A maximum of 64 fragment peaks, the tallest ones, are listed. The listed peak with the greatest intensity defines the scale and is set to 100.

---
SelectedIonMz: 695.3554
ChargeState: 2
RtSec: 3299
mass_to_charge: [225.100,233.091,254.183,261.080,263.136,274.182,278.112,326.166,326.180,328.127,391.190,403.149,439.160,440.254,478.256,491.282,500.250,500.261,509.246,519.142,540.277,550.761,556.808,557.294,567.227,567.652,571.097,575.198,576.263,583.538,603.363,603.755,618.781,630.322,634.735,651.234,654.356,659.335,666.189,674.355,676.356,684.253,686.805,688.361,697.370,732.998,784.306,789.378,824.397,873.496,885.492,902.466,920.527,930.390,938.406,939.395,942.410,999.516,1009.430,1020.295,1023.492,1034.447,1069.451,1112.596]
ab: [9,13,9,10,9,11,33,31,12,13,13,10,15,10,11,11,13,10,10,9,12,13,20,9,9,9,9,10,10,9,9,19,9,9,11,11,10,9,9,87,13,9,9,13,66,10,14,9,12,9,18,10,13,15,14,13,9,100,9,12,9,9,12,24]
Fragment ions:
ion	m/z
y6	674.355
y7 +D	789.378
y8 +L	902.466
y9 +P	999.516
y9(2+)	500.261
y10 +L	1112.596
y10(2+)	556.808
b2 +YN	278.112
b3 +L	391.190
b2-NH3	261.080
int PLD	326.166
Candidate sequences:
1. YNLPLDPASPFR (prob. 0.85)
2. another sequence or form (prob. 0.15)
Modified residues: none; Mass error: -9.1 ppm; Bond coverage: 5 of 11; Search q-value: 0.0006; Cleavage: one end was not made by the enzyme; Residues the ladder does not order: Y1-N2, P7-R12

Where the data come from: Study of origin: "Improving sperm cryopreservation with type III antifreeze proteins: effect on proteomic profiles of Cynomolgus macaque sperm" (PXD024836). Conditions of this sample: organism: Macaca fascicularis; material: sperm. Digestion was done with trypsin. Acquisition instrument: timsTOF Pro.